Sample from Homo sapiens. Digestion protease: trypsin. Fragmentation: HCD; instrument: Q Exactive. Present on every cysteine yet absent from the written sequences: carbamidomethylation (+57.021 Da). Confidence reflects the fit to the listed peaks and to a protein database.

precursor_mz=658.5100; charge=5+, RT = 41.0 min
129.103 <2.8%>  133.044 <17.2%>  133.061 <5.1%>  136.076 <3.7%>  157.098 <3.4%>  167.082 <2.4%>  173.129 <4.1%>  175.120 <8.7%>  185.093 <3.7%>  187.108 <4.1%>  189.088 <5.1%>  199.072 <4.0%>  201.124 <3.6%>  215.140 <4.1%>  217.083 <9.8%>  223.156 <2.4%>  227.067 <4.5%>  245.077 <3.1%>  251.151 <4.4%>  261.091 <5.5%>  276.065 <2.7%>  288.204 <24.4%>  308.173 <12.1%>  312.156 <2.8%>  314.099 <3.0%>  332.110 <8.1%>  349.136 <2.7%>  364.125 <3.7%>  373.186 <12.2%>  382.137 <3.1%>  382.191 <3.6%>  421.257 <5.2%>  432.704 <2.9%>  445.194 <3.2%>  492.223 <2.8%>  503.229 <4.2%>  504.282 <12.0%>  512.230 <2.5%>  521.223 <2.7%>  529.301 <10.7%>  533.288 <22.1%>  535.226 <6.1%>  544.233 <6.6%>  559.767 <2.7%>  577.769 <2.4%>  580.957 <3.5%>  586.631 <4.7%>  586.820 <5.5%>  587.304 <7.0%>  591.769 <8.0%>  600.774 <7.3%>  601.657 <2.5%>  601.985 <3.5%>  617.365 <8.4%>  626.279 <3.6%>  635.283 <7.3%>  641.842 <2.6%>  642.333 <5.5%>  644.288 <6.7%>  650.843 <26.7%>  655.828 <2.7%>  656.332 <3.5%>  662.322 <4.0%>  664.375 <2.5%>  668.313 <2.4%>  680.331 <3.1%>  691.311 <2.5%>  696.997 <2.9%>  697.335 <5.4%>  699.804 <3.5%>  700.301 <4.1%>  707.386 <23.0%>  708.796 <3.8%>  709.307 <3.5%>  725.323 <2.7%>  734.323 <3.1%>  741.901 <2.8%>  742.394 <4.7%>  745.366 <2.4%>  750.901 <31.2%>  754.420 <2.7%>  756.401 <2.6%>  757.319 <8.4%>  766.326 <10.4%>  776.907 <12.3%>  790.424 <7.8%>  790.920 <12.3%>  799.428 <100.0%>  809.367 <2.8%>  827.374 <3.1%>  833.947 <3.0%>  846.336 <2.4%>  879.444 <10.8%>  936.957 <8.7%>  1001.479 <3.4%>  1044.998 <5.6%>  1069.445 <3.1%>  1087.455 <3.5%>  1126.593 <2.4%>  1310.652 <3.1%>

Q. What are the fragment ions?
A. y1 at 175.120, y2 at 288.204, y4 at 504.282, y5 at 617.365, y6 at 754.420, y8++ at 529.301, y10++ at 650.843, y11++ at 707.386, y12++ at 750.901, y13++ at 799.428, y13+++ at 533.288, y14++ at 879.444, y14+++ at 586.631, y15++ at 936.957, y16++ at 1001.479, y17++ at 1044.998, y17+++ at 696.997, b2 at 245.077, b3 at 382.137, b7 at 827.374, b9 at 1087.455, b9++ at 544.233, b10++ at 600.774, b11++ at 644.288, b13++ at 766.326, b14++ at 846.336, y10-H2O++ at 641.842, y10-NH3++ at 642.333, y12-H2O++ at 741.901, y12-NH3++ at 742.394, y13-H2O++ at 790.424, y13-NH3++ at 790.920, b2-H2O at 227.067, b3-H2O at 364.125, b4-H2O at 492.223, b6-H2O at 662.322, b7-H2O at 809.367, b9-H2O at 1069.445, b9-H2O++ at 535.226, b10-H2O++ at 591.769, b11-H2O++ at 635.283, b12-H2O++ at 699.804, b12-NH3++ at 700.301, b13-H2O++ at 757.319, a2 at 217.083, int PS-CO at 157.098, int PS-H2O at 167.082, int LS-CO at 173.129, int PS at 185.093, int LS at 201.124, int HL-CO at 223.156, int HL at 251.151, int ME at 261.091, int DC at 276.065, int SED-H2O at 314.099, int SED at 332.110, int LSED at 445.194, C(cam) immonium at 133.044, y17+++ isotope at 697.335

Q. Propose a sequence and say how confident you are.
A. EDHKGLM[Oxidation]MELSEDCPSIQDRFHLSEIR
Match probability: 0.95

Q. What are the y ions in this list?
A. y1, y2, y4, y5, y6, y8, y10, y11, y12, y13, y14, y15, y16 and y17.